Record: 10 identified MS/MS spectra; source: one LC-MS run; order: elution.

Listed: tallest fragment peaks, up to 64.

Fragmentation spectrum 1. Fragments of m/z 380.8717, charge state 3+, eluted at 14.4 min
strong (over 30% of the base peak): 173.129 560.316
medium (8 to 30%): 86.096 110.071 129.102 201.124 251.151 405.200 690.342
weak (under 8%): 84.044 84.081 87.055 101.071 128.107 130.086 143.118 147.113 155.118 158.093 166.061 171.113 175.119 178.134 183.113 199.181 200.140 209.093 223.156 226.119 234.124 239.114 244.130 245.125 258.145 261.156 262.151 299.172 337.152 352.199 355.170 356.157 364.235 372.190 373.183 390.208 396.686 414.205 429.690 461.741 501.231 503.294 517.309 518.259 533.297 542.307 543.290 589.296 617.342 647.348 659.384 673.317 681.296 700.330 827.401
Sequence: SLIHTAQENK
Conf.: near certain
Fragment annotation: 173.129 [a(2)], 110.071 [imm. H], 129.102 [y(1)-18], 251.151 [IH internal], 690.342 [y(6)], 86.096 [imm. L/I], 201.124 [b(2)], 405.200 [y(7)-18(2+)], 101.071 [imm. Q], 414.205 [y(7)(2+)], 261.156 [y(2)], 147.113 [y(1)], 589.296 [y(5)], 84.081 [imm. K-17], 239.114 [HT internal], 223.156 [IH-28 internal], 84.044 [imm. E-18], 501.231 [y(4)-17], 461.741 [y(8)-18(2+)], 130.086 [y(1)-17], 372.190 [y(3)-18], 827.401 [y(7)], 87.055 [imm. N], 244.130 [y(2)-17], 352.199 [IHT internal], 673.317 [y(6)-17], 364.235 [LIH internal], 183.113 [b(2)-18], 518.259 [y(4)]

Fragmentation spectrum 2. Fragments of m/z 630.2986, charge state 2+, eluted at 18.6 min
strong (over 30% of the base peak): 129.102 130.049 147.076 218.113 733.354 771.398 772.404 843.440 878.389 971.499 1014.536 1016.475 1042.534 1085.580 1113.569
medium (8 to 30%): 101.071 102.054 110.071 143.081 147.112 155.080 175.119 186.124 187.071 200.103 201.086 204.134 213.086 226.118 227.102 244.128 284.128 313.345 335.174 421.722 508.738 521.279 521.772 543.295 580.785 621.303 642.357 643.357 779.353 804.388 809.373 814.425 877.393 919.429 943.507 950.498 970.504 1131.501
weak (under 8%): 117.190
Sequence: KDPDAPDSVMGK
Conf.: near certain
Fragment annotation: 1016.475 [y(10)], 129.102 [y(1)-18], 733.354 [y(7)], 226.118 [b(2)-18], 204.134 [y(2)], 804.388 [y(8)], 919.429 [y(9)], 244.128 [b(2)], 1131.501 [y(11)], 621.303 [parent-18(2+)], 521.279 [y(5)], 508.738 [y(10)(2+)], 186.124 [y(2)-18], 147.112 [y(1)], 335.174 [y(3)], 227.102 [b(2)-17]

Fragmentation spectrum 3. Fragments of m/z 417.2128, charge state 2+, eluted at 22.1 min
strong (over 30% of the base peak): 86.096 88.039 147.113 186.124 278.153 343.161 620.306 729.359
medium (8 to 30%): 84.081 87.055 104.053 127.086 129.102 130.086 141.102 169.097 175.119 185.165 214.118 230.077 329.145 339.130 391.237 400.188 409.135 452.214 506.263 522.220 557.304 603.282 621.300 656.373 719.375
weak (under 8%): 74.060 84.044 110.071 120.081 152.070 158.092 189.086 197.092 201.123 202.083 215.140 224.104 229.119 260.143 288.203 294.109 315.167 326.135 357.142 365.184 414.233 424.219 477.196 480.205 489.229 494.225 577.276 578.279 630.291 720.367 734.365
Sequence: NVNDIMK
Conf.: near certain
Fragment annotation: 186.124 [a(2)], 86.096 [imm. L/I], 88.039 [imm. D], 278.153 [y(2)], 620.306 [y(5)], 147.113 [y(1)], 343.161 [NDI internal], 230.077 [ND internal], 129.102 [y(1)-18], 130.086 [y(1)-17], 87.055 [a(1)], 391.237 [y(3)], 84.081 [imm. K-17], 506.263 [y(4)], 603.282 [y(5)-17], 104.053 [imm. M], 719.375 [y(6)], 214.118 [b(2)], 329.145 [VND internal], 197.092 [b(2)-17], 260.143 [y(2)-18], 201.123 [DI-28 internal], 229.119 [DI internal], 202.083 [ND-28 internal]

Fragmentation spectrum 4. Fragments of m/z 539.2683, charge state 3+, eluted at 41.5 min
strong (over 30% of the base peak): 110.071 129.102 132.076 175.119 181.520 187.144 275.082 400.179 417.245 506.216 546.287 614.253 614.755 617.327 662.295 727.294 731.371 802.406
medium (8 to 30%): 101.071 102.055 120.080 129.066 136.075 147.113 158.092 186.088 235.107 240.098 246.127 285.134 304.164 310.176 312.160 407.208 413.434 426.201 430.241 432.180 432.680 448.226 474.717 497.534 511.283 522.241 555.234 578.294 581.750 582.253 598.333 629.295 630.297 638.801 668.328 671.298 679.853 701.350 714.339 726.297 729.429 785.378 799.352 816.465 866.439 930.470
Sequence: EKDALEQANAELER
Conf.: near certain
Fragment annotation: 731.371 [y(6)], 617.327 [y(5)], 802.406 [y(7)], 417.245 [y(3)], 175.119 [y(1)], 546.287 [y(4)], 785.378 [y(7)-17], 714.339 [y(6)-17], 102.055 [a(1)], 304.164 [y(2)], 578.294 [y(10)-17(2+)], 426.201 [b(4)-18], 930.470 [y(8)], 101.071 [imm. Q], 668.328 [b(6)-18], 158.092 [y(1)-17]

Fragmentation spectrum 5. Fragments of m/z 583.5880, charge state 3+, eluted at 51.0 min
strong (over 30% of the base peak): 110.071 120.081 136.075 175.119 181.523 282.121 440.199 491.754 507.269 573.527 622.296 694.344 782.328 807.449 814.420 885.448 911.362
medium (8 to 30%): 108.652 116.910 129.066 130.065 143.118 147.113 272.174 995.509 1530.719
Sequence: GSHWLQEEC(+57.02)DNFAR
Conf.: very likely
Fragment annotation: 782.328 [y(6)], 120.081 [imm. F], 175.119 [y(1)], 282.121 [b(3)], 911.362 [y(7)], 622.296 [y(5)], 507.269 [y(4)], 110.071 [imm. H]

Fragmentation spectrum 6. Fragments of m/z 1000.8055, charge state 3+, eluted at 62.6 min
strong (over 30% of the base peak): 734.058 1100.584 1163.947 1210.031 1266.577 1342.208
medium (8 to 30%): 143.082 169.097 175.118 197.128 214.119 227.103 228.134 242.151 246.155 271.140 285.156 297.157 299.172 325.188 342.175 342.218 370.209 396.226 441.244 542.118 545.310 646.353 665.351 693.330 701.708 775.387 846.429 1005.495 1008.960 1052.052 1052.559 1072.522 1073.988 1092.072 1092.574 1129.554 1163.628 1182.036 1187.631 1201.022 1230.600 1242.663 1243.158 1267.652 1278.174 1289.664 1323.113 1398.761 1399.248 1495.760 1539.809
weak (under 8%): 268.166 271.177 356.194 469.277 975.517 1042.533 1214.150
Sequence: GAVQLLGSEEREGEGEETGPEAETAVEAR
Conf.: near certain
Fragment annotation: 1210.031 [y(23)(2+)], 1266.577 [y(24)(2+)], 846.429 [y(8)], 228.134 [b(3)], 1230.600 [y(12)], 1129.554 [y(11)], 1072.522 [y(10)], 646.353 [y(6)], 246.155 [y(2)], 175.118 [y(1)], 1323.113 [y(25)(2+)], 299.172 [AVQ internal], 1201.022 [y(23)-18(2+)], 1008.960 [y(19)(2+)], 545.310 [y(5)], 775.387 [y(7)], 356.194 [b(4)], 469.277 [b(5)]

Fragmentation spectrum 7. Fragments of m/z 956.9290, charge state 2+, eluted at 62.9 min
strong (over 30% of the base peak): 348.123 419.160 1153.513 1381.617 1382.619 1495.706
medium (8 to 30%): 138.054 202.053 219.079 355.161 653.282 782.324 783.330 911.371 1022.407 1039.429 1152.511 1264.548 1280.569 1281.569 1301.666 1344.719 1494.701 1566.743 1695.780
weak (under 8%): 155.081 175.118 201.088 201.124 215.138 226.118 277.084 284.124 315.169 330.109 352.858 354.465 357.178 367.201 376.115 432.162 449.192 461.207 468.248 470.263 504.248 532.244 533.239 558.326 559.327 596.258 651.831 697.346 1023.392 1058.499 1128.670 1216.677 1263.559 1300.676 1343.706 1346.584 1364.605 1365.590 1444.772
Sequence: AM(+15.99)EAITQLQEEGFNC(+57.02)R
Conf.: near certain
Fragment annotation: 1381.617 [y(11)], 348.123 [b(3)], 419.160 [b(4)], 1039.429 [y(8)], 219.079 [b(2)], 1152.511 [y(9)], 911.371 [y(7)], 653.282 [y(5)], 355.161 [b(4)-64], 1280.569 [y(10)], 782.324 [y(6)], 1022.407 [y(8)-17], 1494.701 [y(12)], 532.244 [b(5)], 504.248 [a(5)], 155.081 [b(2)-64], 449.192 [y(3)], 284.124 [b(3)-64], 461.207 [M(+15.99)EAI internal], 175.118 [y(1)], 468.248 [b(5)-64], 596.258 [y(4)], 330.109 [b(3)-18], 432.162 [y(3)-17]

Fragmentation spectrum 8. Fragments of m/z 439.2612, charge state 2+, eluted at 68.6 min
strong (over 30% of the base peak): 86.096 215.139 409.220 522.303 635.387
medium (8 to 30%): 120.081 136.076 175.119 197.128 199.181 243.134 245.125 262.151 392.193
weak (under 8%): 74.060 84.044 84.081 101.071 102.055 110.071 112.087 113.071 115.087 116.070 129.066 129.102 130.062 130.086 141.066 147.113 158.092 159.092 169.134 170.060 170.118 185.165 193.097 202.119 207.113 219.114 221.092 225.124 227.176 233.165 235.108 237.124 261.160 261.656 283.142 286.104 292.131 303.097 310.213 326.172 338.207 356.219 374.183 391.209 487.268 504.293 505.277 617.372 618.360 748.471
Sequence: ELILFSR
Conf.: near certain
Fragment annotation: 86.096 [imm. L/I], 522.303 [y(4)], 409.220 [y(3)], 635.387 [y(5)], 215.139 [a(2)], 175.119 [y(1)], 243.134 [b(2)], 262.151 [y(2)], 199.181 [LI-28 internal], 245.125 [y(2)-17], 120.081 [imm. F], 392.193 [y(3)-17], 225.124 [b(2)-18], 227.176 [LI internal], 338.207 [b(3)-18], 84.044 [imm. E-18], 233.165 [LF-28 internal], 102.055 [a(1)], 158.092 [y(1)-17], 505.277 [y(4)-17], 391.209 [y(3)-18], 748.471 [y(6)], 235.108 [FS internal], 504.293 [y(4)-18], 261.160 [LF internal], 112.087 [imm. R-17], 617.372 [y(5)-18], 207.113 [FS-28 internal], 618.360 [y(5)-17], 356.219 [b(3)], 261.656 [y(4)(2+)]

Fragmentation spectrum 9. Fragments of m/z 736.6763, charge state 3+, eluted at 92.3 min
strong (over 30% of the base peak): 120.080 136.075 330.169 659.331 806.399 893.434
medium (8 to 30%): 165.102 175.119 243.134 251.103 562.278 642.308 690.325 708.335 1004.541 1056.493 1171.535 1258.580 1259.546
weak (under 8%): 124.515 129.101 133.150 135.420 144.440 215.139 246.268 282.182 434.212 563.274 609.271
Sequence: FC(+57.02)TSLVLESDYSFPQMQR
Conf.: near certain
Fragment annotation: 659.331 [y(5)], 893.434 [y(7)], 120.080 [imm. F], 136.075 [imm. Y], 806.399 [y(6)], 330.169 [y(5)(2+)], 1056.493 [y(8)], 708.335 [b(6)], 690.325 [b(6)-18], 562.278 [y(4)], 642.308 [y(5)-17], 243.134 [LE internal], 175.119 [y(1)], 251.103 [YS internal], 609.271 [b(5)], 215.139 [LE-28 internal]

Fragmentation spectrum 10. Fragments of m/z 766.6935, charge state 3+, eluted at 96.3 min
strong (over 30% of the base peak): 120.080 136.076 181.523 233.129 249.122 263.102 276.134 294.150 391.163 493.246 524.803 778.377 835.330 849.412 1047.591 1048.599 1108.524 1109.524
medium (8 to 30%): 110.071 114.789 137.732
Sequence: FQDWEEISSVDLADAVAQM(+15.99)K
Conf.: very likely
Fragment annotation: 120.080 [imm. F], 493.246 [y(4)], 849.412 [y(8)], 778.377 [y(7)], 276.134 [b(2)], 835.330 [b(6)], 391.163 [b(3)], 294.150 [y(2)]

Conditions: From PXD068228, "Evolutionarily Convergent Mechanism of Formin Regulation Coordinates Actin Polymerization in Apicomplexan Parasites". Sample origin: Toxoplasma gondii ME49. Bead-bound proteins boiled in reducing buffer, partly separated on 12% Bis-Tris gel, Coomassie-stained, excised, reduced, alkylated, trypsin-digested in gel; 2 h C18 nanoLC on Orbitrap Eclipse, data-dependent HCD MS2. Sample conditions: strain: ME49; extract: in-gel tryptic digest. Digestion enzyme: trypsin. Instrument used: Orbitrap Eclipse.